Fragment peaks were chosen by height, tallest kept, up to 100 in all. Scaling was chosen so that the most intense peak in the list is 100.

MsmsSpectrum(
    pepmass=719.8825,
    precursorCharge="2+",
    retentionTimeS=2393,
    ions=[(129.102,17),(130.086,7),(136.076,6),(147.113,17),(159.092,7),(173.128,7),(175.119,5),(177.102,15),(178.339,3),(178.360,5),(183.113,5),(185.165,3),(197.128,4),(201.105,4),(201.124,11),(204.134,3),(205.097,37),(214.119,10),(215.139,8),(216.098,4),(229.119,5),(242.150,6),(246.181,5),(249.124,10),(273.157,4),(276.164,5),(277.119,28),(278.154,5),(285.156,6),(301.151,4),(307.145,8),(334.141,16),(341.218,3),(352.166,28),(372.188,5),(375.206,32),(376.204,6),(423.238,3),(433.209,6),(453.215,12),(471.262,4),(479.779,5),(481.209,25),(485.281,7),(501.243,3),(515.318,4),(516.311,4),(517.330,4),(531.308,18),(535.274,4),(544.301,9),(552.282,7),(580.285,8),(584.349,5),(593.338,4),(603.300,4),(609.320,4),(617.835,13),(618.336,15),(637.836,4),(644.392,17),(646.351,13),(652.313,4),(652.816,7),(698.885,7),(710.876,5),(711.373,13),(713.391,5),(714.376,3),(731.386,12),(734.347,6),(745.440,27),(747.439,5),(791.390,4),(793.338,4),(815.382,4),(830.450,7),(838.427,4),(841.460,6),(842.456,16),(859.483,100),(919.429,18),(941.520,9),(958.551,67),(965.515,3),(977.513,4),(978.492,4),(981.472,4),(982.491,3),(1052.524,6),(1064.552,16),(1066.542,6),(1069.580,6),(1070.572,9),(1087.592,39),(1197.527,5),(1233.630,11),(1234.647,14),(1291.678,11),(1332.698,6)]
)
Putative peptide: FGFEVNTLRPMK
Match confidence: 0.99
Formula: C66H103N17O17S; Theoretical neutral mass: 1437.7439 Da; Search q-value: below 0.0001
Interpreted peaks:
y7: 859.483
y8: 958.551
y9: 1087.592
b2: 205.097
y3: 375.206
int(FE): 277.119
b3: 352.166
y6: 745.440
b4: 481.209
y4: 531.308
y1: 147.113
y1-18: 129.102
y5: 644.392
int(GFE): 334.141
b9: 1064.552
y7-17: 842.456
y10^2 M+1: 618.336
a2: 177.102
y10^2: 617.835
y11^2: 646.351
precursor-17^2: 711.373
a4: 453.215
y11: 1291.678
int(EV-28): 201.124
int(VN): 214.119
int(FE-28): 249.124
y8-17: 941.520
y9^2: 544.301
y9-17: 1070.572
int(TL): 215.139
int(NTLR): 485.281
y1-17: 130.086
y9-18: 1069.580
int(GFEV): 433.209
int(EV): 229.119
y2: 278.154
precursor-18^2: 710.876
y8^2: 479.779
int(NT): 216.098
y11-17^2: 637.836
y8-17^2: 471.262
y10-17^2: 609.320
int(TL-18): 197.128

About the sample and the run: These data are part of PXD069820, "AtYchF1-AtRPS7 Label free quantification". This one is from Arabidopsis thaliana. The sample was digested using trypsin. Fragment spectra were generated by HCD and measured on Orbitrap Fusion Lumos.